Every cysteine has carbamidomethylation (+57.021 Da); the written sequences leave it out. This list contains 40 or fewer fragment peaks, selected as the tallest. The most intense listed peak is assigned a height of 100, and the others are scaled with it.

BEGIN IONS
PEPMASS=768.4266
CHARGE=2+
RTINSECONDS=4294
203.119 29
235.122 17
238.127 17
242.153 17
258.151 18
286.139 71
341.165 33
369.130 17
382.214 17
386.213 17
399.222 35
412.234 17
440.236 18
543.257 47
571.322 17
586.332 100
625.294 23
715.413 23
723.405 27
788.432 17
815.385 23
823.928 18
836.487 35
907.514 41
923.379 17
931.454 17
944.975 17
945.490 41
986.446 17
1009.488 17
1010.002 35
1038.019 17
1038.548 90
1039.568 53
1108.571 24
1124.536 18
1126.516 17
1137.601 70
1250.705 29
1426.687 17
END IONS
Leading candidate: DGILVMAIHPGWVK, probability 99%
Theoretical neutral mass: 1534.8330 Da
Mass error: +3.7 ppm
Intensity explained: 31%
Source protein: Zgc:158868 (zgc:158868, A0A060WUA4)
Organism: Oncorhynchus mykiss
Observed mass: 1534.839 Da
Order not shown by the fragments: D1-I3, A7-H9, P10-K14
Explained peaks:
586.332 y5
907.514 y8
1038.548 y9
1250.705 y11
286.139 b3
399.222 b4

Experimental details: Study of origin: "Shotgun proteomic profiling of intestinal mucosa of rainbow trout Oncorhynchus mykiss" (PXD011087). Source organism: Oncorhynchus mykiss. Sample conditions: material: posterior intestinal mucosa; treatment: mock exposure (sterile tryptic soya broth); time: 3 days post exposure; extract: FASP tryptic digest. Proteolytic enzyme: trypsin. Spectra were acquired on TripleTOF 5600.